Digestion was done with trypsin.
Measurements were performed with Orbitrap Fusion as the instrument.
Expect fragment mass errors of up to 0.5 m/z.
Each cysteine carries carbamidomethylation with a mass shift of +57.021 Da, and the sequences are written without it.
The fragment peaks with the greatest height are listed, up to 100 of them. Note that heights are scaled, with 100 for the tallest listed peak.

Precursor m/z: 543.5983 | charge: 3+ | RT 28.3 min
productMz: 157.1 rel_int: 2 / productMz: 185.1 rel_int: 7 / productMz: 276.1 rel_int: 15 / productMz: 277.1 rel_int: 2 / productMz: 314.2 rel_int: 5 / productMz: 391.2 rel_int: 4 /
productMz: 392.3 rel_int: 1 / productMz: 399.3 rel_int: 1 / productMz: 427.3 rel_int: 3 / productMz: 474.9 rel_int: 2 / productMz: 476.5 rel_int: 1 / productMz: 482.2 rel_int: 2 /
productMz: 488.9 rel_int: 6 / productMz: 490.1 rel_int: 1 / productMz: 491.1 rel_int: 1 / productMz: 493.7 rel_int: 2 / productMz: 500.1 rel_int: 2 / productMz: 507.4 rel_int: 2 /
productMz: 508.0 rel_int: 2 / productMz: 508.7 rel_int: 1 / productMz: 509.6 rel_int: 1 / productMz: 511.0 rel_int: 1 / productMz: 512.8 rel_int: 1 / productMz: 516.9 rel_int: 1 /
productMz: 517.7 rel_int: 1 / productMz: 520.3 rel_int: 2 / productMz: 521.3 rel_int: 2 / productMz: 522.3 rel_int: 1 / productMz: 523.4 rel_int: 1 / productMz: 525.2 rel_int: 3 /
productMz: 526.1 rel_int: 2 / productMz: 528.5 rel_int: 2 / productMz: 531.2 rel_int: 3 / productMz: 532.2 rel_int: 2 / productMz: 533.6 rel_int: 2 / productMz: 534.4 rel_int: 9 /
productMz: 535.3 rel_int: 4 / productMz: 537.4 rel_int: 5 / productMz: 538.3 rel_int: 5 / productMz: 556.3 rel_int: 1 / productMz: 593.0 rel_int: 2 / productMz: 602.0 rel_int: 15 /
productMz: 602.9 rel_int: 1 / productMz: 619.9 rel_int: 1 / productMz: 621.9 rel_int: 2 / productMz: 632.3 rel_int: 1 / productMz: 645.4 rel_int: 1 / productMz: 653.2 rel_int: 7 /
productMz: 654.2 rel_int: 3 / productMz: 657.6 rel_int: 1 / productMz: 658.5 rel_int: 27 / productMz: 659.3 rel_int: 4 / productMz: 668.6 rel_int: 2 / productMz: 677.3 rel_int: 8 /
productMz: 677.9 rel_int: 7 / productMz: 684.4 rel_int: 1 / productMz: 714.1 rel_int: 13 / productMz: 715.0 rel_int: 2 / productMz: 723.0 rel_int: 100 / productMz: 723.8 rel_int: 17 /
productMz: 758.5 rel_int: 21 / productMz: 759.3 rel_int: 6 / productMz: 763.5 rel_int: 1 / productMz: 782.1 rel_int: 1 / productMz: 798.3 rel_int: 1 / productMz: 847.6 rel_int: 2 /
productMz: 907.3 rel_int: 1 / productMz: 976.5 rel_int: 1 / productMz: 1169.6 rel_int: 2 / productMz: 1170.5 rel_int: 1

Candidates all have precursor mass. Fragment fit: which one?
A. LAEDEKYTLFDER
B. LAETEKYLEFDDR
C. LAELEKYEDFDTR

C fits best.

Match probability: 99%
Assignments: 185.1: b2, 276.1: y2, 314.2: b3, 391.2: y3, 392.3: y3 isotope, 427.3: b4, 488.9: b8++, 602.0: y9++, 653.2: y5, 654.2: y5 isotope, 658.5: y10++, 677.3: b11++, 684.4: b6, 714.1: y11-H2O++, 723.0: y11++, 758.5: y12++